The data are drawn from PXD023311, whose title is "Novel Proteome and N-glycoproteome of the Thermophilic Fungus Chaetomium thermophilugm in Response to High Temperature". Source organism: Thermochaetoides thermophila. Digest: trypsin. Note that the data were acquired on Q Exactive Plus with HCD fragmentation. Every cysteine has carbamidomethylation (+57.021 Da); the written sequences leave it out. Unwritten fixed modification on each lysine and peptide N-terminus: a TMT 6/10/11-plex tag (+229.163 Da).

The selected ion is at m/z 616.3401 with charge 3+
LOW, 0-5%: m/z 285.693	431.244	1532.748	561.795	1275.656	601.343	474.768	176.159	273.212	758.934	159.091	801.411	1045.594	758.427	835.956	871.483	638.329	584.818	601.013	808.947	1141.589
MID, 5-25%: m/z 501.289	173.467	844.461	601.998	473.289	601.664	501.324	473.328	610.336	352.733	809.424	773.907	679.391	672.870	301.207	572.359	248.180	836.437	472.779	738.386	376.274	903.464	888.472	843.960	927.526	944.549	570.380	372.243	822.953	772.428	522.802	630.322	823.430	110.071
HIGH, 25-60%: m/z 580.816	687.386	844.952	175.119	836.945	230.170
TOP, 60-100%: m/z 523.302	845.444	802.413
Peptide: AATVDDTPKWER
Chance of being right: 99%
Competing matches: -
Modified residues: only the fixed ones; Molecular formula: C76[13C]8H133N19[15N]2O25; Monoisotopic mass: 1845.9991 Da; Precursor mass error: -0.3 ppm; Cleavages seen: 10 of 11; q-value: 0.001; From protein: Major facilitator superfamily (MFS) profile domain-containing protein (CTHT_0057310, G0SCI1); Species: Chaetomium thermophilum; Precursor neutral mass: 1845.998 Da
Identified fragments: 175.119 y1+; 944.549 y5+; 472.779 y5++; 1045.594 y6+; 523.302 y6++; 580.816 y7++; 1275.656 y8+; 638.329 y8++; 738.386 y10++; 773.907 y11++; 301.207 b1+; 372.243 b2+; 473.289 b3+; 572.359 b4+; 687.386 b5+; 802.413 b6+; 903.464 b7+; 679.391 b9++; 772.428 b10++; 836.945 b11++; 927.526 y5-NH3+; 273.212 a1+; 610.336 p-H2O+++; 159.091 Imm-W; 230.170 whole tag